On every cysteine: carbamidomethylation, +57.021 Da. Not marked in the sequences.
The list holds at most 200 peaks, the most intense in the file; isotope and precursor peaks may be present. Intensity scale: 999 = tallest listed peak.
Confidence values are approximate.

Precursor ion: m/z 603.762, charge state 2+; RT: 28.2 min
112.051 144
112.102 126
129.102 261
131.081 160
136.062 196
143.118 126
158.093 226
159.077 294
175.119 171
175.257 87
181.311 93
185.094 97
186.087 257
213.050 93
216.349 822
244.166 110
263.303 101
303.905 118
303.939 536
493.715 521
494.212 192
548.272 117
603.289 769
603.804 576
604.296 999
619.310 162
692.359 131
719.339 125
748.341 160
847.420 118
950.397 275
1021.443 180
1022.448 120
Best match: NAASDAEMNQR (0.99)
Mods: none; Explained intensity: 16%; Backbone bonds with an ion: 4 of 10; From protein: A-kinase anchor protein 13 (Akap13, E9Q394); Measured neutral mass: 1205.509 Da; Order taken from the database: N1-A2, S4-D5, A6-Q10
Fragment ions:
  158.093 a2
  175.119 y1
  186.087 b2
  748.341 y6
  950.397 y8
  1021.443 y9
  1022.448 y9 13C

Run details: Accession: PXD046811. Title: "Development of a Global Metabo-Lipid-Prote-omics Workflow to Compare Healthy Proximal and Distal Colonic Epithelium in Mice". The sample under study is from Mus musculus. Sample conditions: genotype: wild type; health: healthy. The digest was prepared with trypsin. For these measurements the instrument was Q Exactive HF-X and fragmentation was done by HCD.